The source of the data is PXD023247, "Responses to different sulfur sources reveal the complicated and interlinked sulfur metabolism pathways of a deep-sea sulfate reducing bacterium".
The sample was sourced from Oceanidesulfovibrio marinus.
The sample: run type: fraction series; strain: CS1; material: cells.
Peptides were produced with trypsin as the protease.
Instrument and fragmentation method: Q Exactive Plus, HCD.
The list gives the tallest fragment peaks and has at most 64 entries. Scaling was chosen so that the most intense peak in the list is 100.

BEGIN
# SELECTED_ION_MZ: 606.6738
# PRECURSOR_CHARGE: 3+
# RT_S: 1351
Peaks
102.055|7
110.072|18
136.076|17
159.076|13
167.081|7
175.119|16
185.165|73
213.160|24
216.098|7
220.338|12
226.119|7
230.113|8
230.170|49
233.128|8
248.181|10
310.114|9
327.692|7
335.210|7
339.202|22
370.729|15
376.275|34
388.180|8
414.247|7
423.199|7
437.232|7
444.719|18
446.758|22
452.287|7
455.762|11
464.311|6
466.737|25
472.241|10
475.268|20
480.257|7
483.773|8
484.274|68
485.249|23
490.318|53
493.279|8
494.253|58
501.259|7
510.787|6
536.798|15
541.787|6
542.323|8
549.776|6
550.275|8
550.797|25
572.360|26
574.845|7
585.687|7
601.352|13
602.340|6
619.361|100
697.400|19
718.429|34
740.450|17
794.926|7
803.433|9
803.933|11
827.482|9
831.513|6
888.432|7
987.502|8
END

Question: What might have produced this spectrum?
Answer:
1) VLGDHLHTNLVENK[TMT6plex] (confidence 0.99)

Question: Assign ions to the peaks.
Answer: y3 (619.36), a2 (185.17), b9++ (494.25), y2 (490.32), cleaved tag (230.17), y4 (718.43), y1 (376.28), b10++ (550.80), b2 (213.16), b9-H2O++ (485.25), imm(H) (110.07), y3-H2O (601.35), y12++ 13C (803.93), int. GDH (310.11), y12++ (803.43), b9 (987.50), int. TN (216.10), int. LGDH (423.20), imm(E) (102.06), b8++ (437.23), y3-NH3 (602.34), b10-H2O++ (541.79), y5 (831.51)

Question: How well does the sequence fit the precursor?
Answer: The m/z should be 606.6739 in theory, so the error is -0.1 ppm.

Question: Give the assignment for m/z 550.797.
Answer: m/z 550.797 corresponds to b10++, i.e. the first 10 residues (VLGDHLHTNL), charge 2+.